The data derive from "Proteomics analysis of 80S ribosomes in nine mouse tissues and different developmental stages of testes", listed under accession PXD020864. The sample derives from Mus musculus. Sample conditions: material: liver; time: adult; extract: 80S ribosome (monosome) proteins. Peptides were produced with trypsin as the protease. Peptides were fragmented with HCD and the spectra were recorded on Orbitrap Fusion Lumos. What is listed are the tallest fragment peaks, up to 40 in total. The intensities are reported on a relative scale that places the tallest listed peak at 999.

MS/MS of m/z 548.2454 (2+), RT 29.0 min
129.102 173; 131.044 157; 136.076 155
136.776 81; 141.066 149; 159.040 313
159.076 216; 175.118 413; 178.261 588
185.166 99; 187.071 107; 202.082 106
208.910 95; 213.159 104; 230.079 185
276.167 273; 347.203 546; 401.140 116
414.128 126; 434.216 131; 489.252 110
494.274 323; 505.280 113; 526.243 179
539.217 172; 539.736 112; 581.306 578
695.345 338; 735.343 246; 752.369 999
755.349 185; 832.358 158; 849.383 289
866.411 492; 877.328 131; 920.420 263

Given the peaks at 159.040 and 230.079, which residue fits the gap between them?
With a residue mass of 71.037, alanine (A) matches the gap of 71.039.

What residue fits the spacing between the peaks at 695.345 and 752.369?
Measured gap 57.024 versus residue mass 57.021: a match to glycine (G).

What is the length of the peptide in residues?
10 residues.

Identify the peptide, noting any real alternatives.
1. (+43.01)-DANGNSFATR | 90%

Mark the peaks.
131.044 -> a(1), 159.040 -> b(1), 175.118 -> y(1), 202.082 -> a(2), 230.079 -> b(2), 276.167 -> y(2), 347.203 -> y(3), 401.140 -> b(4), 494.274 -> y(4), 539.736 -> prec-NH3²⁺, 581.306 -> y(5), 695.345 -> y(6), 735.343 -> y(7)-NH3, 752.369 -> y(7), 849.383 -> y(8)-NH3, 866.411 -> y(8), 920.420 -> y(9)-NH3

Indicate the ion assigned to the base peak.
Ion: y(7). m/z: 752.369. Corresponds to the last 7 residues (GNSFATR), charge 1+.

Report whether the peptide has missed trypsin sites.
Count: 0.

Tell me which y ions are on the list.
y1, y2, y3, y4, y5, y6, y7 and y8.